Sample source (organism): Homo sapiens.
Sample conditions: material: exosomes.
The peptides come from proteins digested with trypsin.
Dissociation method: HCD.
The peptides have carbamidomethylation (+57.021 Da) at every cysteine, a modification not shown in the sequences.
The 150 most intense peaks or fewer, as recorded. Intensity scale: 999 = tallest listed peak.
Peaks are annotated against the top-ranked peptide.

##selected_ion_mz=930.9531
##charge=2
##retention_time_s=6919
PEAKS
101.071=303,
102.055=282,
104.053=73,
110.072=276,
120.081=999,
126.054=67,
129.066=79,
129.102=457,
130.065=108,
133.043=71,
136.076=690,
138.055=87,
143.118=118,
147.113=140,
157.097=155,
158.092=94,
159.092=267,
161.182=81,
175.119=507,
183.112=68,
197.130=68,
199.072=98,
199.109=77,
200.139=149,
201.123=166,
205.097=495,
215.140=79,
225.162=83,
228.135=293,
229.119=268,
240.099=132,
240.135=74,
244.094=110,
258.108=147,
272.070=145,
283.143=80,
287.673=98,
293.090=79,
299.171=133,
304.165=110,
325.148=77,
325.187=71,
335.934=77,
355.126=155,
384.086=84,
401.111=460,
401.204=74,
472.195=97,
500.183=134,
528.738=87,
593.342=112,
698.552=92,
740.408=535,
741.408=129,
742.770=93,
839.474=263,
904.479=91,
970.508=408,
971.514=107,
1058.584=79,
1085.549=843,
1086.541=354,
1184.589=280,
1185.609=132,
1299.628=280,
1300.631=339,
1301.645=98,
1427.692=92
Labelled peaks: 175.119 = y1, 593.342 = y5, 740.408 = y6, 839.474 = y7, 970.508 = y8, 1085.549 = y9, 1184.589 = y10, 1299.628 = y11, 1427.692 = y12, 205.097 = b2, 304.165 = b3, 158.092 = y1-NH3, 101.071 = immonium Q, 102.055 = immonium E, 104.053 = immonium M, 120.081 = immonium F, 741.408 = y6 isotope, 971.514 = y8 isotope, 1300.631 = y11 isotope, 1301.645 = y11 2nd isotope
Match: FGVEQDVDMVFASFIR with an M+1 precursor, probability 0.90
Elemental formula: C85H126N20O25S
Calculated mass: 1858.8924 Da
Explained intensity: 47%
From protein: Pyruvate kinase PKM (PKM, P14618)
Taxon: Homo sapiens
Residues the ladder does not order: F1-G2, A12-I15